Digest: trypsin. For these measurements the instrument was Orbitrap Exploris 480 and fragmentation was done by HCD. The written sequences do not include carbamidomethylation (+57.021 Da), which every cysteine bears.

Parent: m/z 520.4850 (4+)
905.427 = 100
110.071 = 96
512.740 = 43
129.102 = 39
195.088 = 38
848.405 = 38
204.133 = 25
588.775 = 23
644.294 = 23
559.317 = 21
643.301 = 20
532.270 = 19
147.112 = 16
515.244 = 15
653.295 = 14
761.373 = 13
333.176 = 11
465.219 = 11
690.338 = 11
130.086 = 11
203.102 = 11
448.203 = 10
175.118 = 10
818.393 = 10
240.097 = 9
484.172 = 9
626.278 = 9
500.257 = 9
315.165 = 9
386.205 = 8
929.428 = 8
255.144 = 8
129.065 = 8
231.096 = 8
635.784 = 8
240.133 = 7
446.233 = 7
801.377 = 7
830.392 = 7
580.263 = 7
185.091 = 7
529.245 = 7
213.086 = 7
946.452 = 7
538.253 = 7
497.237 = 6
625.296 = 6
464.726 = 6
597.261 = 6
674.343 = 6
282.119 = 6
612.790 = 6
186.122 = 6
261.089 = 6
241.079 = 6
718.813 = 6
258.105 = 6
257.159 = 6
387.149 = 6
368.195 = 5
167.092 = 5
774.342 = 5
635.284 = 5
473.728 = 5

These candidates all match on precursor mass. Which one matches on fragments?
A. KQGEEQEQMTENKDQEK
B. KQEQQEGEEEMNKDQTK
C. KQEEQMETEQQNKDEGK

C

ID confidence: high
Peak identities: 129.102 is y(1)-H2O | 130.086 is y(1)-NH3 | 147.112 is y(1) | 167.092 is y(3) 2+ | 185.091 is b(3)-NH3 2+ | 186.122 is y(2)-H2O | 204.133 is y(2) | 240.133 is b(2)-NH3 | 257.159 is b(2) | 315.165 is y(3)-H2O | 333.176 is y(3) | 368.195 is b(3)-H2O | 386.205 is b(3) | 387.149 is internal-QEE | 448.203 is y(4) | 464.726 is y(8)-H2O 2+ | 465.219 is y(8)-NH3 2+ | 473.728 is y(8) 2+ | 497.237 is b(4)-H2O | 515.244 is b(4) | 529.245 is y(9)-H2O 2+ | 538.253 is y(9) 2+ | 580.263 is y(10)-NH3 2+ | 588.775 is y(10) 2+ | 625.296 is b(5)-H2O | 626.278 is b(5)-NH3 | 643.301 is b(5) | 644.294 is y(11)-H2O 2+ | 653.295 is y(11) 2+ | 690.338 is y(6) | 718.813 is y(12) 2+ | 774.342 is b(6) | 801.377 is y(7)-NH3 | 818.393 is y(7) | 929.428 is y(8)-NH3 | 946.452 is y(8)